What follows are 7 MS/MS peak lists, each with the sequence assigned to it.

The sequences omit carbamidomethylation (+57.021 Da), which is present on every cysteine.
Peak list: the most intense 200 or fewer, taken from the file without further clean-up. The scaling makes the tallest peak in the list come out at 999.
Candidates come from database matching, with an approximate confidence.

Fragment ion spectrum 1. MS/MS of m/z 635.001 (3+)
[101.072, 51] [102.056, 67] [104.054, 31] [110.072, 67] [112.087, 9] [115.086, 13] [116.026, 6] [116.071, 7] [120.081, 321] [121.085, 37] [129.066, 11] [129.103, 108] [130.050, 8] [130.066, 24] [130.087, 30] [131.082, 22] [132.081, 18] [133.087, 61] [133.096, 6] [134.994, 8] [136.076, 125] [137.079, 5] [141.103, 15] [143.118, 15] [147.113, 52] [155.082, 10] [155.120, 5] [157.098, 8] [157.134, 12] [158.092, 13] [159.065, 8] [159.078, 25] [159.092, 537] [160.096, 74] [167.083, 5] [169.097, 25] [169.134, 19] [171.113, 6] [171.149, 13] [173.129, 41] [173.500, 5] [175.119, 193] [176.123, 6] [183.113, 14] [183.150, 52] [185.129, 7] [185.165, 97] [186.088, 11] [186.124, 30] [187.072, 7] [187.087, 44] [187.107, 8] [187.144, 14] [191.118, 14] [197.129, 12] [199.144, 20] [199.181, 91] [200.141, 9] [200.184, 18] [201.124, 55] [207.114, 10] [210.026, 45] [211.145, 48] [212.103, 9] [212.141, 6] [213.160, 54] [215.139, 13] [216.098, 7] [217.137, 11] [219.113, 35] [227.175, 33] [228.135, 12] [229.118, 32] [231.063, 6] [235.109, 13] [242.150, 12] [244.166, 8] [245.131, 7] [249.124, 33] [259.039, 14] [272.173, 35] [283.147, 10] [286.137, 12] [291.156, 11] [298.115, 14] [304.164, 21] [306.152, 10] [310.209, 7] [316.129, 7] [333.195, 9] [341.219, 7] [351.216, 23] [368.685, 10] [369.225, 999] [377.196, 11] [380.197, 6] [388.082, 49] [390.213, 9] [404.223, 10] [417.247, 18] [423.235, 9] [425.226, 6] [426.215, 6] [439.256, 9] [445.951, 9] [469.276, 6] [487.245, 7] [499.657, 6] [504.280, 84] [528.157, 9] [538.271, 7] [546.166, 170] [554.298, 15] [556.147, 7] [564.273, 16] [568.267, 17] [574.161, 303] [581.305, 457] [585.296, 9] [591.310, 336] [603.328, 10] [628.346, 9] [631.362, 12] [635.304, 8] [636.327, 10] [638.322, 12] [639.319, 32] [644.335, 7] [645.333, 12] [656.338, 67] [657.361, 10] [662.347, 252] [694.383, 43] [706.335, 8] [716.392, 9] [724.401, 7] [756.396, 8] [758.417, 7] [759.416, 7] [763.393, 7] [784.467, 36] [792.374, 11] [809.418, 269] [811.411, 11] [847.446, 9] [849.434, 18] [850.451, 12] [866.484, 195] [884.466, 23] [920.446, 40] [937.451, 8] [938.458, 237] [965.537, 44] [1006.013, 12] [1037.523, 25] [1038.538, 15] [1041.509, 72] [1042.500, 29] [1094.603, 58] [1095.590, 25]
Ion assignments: 175.119 (y1) | 304.164 (y2) | 417.247 (y3) | 504.280 (y4) | 591.310 (y5) | 662.347 (y6) | 809.418 (y7) | 938.458 (y8) | 1037.523 (y9) | 186.124 (b2) | 585.296 (b6) | 656.338 (b7) | 377.196 (b8^2) | 866.484 (b9) | 965.537 (b10) | 1094.603 (b11) | 158.092 (y1-17) | 487.245 (y4-17) | 644.335 (y6-18) | 920.446 (y8-18) | 850.451 (y16-18^2) | 169.097 (b2-17) | 141.103 (b3-18^2) | 568.267 (b6-17) | 638.322 (b7-18) | 639.319 (b7-17) | 368.685 (b8-17^2) | 425.226 (b9-17^2) | 628.346 (a7) | 439.256 (internal PLVE) | 657.361 (internal PLVEFA) | 102.056 (immonium E) | 112.087 (immonium R-17) | 120.081 (immonium F) | 121.085 (immonium F isotope) | 176.123 (y1 isotope)
Proposed sequence: GKLDGNAPLVEFASSLER
How sure: 99%
Order taken from the database: G1-K2, L3-N6

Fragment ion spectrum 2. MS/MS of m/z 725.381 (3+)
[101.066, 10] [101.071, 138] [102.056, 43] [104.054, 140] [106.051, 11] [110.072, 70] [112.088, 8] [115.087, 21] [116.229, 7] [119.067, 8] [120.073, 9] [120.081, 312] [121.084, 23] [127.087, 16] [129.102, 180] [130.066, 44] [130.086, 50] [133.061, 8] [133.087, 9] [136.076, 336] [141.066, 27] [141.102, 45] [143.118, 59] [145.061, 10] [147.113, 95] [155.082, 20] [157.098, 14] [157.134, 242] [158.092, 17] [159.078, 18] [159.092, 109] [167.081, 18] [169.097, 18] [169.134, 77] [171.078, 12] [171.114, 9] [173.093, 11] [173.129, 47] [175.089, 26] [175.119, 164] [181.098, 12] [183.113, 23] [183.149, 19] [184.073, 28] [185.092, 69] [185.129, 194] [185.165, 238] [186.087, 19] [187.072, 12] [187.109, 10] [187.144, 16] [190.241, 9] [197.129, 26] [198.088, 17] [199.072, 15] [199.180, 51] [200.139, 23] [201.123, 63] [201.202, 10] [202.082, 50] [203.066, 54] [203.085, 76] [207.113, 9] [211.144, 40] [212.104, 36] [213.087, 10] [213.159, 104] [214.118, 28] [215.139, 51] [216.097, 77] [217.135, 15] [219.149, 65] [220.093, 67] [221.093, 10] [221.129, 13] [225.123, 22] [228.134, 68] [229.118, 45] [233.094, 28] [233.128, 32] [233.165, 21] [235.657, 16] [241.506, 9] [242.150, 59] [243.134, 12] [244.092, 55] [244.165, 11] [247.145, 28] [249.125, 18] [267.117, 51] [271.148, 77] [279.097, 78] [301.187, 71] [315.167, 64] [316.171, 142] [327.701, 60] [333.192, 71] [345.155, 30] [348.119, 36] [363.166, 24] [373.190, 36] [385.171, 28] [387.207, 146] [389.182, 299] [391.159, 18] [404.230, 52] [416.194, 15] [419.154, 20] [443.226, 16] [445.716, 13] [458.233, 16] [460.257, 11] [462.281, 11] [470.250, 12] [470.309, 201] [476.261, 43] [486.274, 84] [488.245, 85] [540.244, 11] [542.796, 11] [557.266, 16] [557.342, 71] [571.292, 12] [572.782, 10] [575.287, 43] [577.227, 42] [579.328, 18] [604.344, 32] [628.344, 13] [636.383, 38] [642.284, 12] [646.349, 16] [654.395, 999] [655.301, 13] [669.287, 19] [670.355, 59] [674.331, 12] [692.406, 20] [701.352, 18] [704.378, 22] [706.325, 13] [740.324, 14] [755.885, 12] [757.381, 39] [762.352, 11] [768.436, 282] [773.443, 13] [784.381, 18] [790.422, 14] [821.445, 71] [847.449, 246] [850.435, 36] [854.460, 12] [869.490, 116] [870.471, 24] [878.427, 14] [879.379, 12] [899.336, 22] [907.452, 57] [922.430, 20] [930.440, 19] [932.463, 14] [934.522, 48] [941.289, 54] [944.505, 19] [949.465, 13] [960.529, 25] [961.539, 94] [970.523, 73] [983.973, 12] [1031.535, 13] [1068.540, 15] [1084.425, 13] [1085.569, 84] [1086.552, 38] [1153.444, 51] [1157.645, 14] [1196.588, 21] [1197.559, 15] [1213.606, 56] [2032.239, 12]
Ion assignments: 175.119 (y1) | 470.309 (y4) | 235.657 (y4^2) | 557.342 (y5) | 654.395 (y6) | 327.701 (y6^2) | 768.436 (y7) | 869.490 (y8) | 970.523 (y9) | 1085.569 (y10) | 1213.606 (y11) | 185.129 (b2) | 316.171 (b3) | 387.207 (b4) | 486.274 (b5) | 158.092 (y1-17) | 636.383 (y6-18) | 1068.540 (y10-17) | 1196.588 (y11-17) | 944.505 (b9-17) | 157.134 (a2) | 143.118 (internal AV-28) | 157.098 (internal PS-28) | 167.081 (internal PS-18) | 169.134 (internal PV-28) | 171.114 (internal AV) | 175.089 (internal MA-28) | 185.092 (internal PS) | 197.129 (internal PV) | 198.088 (internal NT-18) | 203.085 (internal MA) | 212.104 (internal NP) | 214.118 (internal VN) | 216.097 (internal NT) | 221.129 (internal TF-28) | 242.150 (internal LQ) | 244.092 (internal QD) | 249.125 (internal TF) | 315.167 (internal VNT) | 345.155 (internal NTF-18) | 363.166 (internal NTF) | 416.194 (internal MAVN) | 101.071 (immonium Q) | 104.054 (immonium M) | 112.088 (immonium R-17) | 120.081 (immonium F) | 121.084 (immonium F isotope)
Proposed sequence: ALMAVNTFLQDTTNPSPVVR
How sure: 99%
Order taken from the database: A1-L2, N6-L9, P17-V19

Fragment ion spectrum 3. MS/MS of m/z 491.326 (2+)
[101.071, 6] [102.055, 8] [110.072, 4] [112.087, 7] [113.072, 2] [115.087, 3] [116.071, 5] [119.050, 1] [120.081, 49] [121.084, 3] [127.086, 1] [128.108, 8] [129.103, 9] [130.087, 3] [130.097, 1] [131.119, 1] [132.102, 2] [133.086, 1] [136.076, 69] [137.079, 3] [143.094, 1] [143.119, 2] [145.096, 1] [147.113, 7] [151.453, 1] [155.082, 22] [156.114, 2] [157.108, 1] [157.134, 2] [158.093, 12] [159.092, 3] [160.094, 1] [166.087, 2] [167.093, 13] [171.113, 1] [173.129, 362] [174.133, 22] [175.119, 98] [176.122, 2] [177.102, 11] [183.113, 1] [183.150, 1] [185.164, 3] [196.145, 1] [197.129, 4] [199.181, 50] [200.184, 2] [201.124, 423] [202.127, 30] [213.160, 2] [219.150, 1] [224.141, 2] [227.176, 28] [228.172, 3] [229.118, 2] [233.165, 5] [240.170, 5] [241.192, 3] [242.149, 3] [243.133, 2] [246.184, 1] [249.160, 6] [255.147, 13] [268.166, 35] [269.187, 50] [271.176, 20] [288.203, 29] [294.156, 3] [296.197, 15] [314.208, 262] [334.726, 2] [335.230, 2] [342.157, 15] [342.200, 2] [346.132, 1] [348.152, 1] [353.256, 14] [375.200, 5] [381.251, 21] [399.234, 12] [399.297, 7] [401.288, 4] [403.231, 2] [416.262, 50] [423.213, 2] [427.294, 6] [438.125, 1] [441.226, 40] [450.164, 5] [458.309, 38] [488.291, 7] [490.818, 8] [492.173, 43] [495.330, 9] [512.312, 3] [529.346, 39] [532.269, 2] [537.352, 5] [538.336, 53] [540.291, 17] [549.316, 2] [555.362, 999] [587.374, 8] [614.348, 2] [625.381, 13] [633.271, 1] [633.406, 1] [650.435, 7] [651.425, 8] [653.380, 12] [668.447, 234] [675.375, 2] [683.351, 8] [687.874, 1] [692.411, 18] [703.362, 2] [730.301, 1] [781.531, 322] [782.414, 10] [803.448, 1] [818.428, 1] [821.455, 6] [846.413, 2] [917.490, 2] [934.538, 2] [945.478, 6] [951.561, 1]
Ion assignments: 175.119 (y1) | 288.203 (y2) | 401.288 (y3) | 458.309 (y4) | 555.362 (y5) | 668.447 (y6) | 334.726 (y6^2) | 781.531 (y7) | 201.124 (b2) | 314.208 (b3) | 427.294 (b4) | 157.108 (y1-18) | 158.093 (y1-17) | 271.176 (y2-17) | 538.336 (y5-17) | 651.425 (y6-17) | 183.113 (b2-18) | 296.197 (b3-18) | 173.129 (a2) | 399.297 (a4) | 127.086 (internal PG-28) | 143.119 (internal GI-28) | 155.082 (internal PG) | 171.113 (internal GI) | 199.181 (internal LL-28) | 227.176 (internal LL) | 268.166 (internal LPG) | 381.251 (internal LLPG) | 112.087 (immonium R-17) | 174.133 (a2 isotope) | 176.122 (y1 isotope) | 200.184 (internal LL-28 isotope) | 202.127 (b2 isotope)
Proposed sequence: SLLLPGILR
How sure: 99%
Order taken from the database: S1-L2

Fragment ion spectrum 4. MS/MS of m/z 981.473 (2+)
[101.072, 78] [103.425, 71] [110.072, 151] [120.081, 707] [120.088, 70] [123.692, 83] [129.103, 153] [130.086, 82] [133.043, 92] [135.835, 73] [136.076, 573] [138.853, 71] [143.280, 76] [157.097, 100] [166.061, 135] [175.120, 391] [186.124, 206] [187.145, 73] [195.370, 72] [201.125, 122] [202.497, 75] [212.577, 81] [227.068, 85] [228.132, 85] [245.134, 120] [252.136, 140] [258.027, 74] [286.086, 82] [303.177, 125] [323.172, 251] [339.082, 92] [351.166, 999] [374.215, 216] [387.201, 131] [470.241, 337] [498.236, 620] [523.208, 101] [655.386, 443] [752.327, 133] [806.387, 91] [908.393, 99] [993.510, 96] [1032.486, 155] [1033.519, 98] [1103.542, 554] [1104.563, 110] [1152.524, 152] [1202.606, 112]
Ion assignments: 175.120 (y1) | 303.177 (y2) | 374.215 (y3) | 1103.542 (y11) | 1202.606 (y12) | 806.387 (y15^2) | 351.166 (b4) | 498.236 (b5) | 252.136 (a3) | 323.172 (a4) | 470.241 (a5) | 201.125 (internal SL) | 387.201 (internal PAAF) | 101.072 (immonium Q) | 120.081 (immonium F)
Proposed sequence: [-17.0265]-QPAAFFDVAENSAGSLAQR
How sure: 90%
Order taken from the database: Q1-A4, F6-D7, A9-L16

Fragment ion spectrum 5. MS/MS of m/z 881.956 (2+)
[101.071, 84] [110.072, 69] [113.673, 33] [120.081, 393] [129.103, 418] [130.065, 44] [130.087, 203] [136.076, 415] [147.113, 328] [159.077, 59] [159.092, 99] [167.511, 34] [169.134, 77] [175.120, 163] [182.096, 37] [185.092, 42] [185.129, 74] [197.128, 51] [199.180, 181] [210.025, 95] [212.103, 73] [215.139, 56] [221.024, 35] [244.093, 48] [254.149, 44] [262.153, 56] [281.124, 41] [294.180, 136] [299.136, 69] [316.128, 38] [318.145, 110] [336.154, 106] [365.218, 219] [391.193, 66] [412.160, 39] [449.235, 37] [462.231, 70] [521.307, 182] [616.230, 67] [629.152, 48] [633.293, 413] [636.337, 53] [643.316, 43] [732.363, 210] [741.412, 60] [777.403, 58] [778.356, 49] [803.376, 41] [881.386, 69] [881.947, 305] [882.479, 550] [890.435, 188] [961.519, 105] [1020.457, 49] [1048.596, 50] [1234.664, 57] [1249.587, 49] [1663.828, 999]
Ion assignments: 147.113 (y1) | 294.180 (y2) | 365.218 (y3) | 521.307 (y5) | 636.337 (y6) | 1048.596 (y10) | 1234.664 (y12) | 1663.828 (y17) | 197.128 (b2) | 254.149 (b3) | 129.103 (y1-18) | 130.087 (y1-17) | 169.134 (a2) | 212.103 (internal PGG) | 299.136 (internal PGGS) | 120.081 (immonium F)
Proposed sequence: VPGGSMGESILVDGVAFK
How sure: 99%
Order taken from the database: G4-M6, G7-E8, S9-V12, G14-V15

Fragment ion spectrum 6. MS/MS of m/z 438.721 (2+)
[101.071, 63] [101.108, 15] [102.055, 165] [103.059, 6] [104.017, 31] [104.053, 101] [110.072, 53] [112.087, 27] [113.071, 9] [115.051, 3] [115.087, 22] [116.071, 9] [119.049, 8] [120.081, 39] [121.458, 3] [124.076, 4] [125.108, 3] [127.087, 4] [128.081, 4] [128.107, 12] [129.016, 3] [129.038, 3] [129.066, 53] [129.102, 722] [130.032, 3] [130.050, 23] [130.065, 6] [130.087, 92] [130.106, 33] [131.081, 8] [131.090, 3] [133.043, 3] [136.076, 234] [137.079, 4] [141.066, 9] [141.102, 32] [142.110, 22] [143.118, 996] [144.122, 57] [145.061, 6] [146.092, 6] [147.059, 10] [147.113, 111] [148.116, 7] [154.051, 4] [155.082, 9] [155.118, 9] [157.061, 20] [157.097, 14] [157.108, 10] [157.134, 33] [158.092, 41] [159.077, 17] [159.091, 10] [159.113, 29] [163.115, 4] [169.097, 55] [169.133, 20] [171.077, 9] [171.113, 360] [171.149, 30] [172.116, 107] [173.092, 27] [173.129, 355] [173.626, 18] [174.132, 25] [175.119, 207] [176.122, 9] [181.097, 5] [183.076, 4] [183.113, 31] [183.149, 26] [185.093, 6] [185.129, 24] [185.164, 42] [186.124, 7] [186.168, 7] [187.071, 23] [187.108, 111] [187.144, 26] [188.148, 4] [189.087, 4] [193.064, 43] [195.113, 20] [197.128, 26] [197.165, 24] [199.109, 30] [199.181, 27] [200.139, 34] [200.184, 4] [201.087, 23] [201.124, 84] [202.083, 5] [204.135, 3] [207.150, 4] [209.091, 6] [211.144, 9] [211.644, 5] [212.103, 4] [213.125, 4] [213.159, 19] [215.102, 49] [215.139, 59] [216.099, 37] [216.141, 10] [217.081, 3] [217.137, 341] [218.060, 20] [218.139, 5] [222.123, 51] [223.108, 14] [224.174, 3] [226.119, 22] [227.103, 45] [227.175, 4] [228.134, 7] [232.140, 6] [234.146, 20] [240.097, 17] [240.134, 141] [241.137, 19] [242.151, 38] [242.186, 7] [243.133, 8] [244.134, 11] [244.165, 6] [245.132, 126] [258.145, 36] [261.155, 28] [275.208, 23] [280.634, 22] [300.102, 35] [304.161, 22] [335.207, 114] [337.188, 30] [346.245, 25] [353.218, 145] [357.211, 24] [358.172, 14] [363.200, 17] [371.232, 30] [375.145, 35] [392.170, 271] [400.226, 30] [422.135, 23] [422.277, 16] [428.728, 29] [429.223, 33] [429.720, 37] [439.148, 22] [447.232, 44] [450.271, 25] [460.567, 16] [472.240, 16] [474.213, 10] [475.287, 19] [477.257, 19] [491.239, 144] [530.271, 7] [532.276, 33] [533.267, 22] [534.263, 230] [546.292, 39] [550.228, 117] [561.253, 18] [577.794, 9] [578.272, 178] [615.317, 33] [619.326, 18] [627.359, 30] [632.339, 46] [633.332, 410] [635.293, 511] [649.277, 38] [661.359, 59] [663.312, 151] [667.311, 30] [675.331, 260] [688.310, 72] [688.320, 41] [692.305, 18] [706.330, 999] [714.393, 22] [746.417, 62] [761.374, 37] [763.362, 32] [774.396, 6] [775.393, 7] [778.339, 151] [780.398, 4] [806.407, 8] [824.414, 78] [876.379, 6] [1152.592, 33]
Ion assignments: 175.119 (y1) | 392.170 (y3) | 491.239 (y4) | 578.272 (y5) | 635.293 (y6) | 706.330 (y7) | 171.113 (b2) | 242.151 (b3) | 157.108 (y1-18) | 158.092 (y1-17) | 375.145 (y3-17) | 474.213 (y4-17) | 280.634 (y5-18^2) | 688.320 (y7-18) | 143.118 (a2) | 429.720 (parent-18^2) | 216.099 (internal AGS) | 112.087 (immonium R-17) | 133.043 (immonium C(cam)) | 144.122 (a2 isotope) | 172.116 (b2 isotope) | 176.122 (y1 isotope)
Proposed sequence: GIAGSVGCR
How sure: 99%
Order taken from the database: G1-I2, G7-C8

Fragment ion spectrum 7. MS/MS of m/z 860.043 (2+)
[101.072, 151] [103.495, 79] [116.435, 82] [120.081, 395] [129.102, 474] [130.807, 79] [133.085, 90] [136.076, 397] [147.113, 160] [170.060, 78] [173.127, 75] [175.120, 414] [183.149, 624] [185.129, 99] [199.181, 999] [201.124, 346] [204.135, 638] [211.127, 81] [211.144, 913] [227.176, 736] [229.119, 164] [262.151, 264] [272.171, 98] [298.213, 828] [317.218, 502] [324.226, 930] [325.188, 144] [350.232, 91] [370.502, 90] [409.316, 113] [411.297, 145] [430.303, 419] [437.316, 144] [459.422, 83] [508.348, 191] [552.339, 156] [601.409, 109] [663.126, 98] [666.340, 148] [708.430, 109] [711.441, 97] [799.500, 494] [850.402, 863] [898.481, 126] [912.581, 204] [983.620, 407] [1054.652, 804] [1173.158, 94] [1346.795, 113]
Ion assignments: 147.113 (y1) | 204.135 (y2) | 317.218 (y3) | 430.303 (y4) | 799.500 (y8) | 912.581 (y9) | 983.620 (y10) | 1054.652 (y11) | 229.119 (b2) | 552.339 (b5) | 129.102 (y1-18) | 711.441 (y7-17) | 201.124 (a2) | 298.213 (internal LLA) | 324.226 (internal PLL) | 411.297 (internal LLLA) | 437.316 (internal PLLL) | 508.348 (internal PLLLA) | 101.072 (immonium Q)
Proposed sequence: VEPLLLAALAQGIIIGK
How sure: 99%
Order taken from the database: V1-E2, P3-L5, A10-I13

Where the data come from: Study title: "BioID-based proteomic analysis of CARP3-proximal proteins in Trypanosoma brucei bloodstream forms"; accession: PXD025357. Organism(s): Trypanosoma brucei. Digestion protease: trypsin. MS/MS acquired on Q Exactive. Processing: isotope clusters collapsed and converted to charge 1; other peaks left as measured.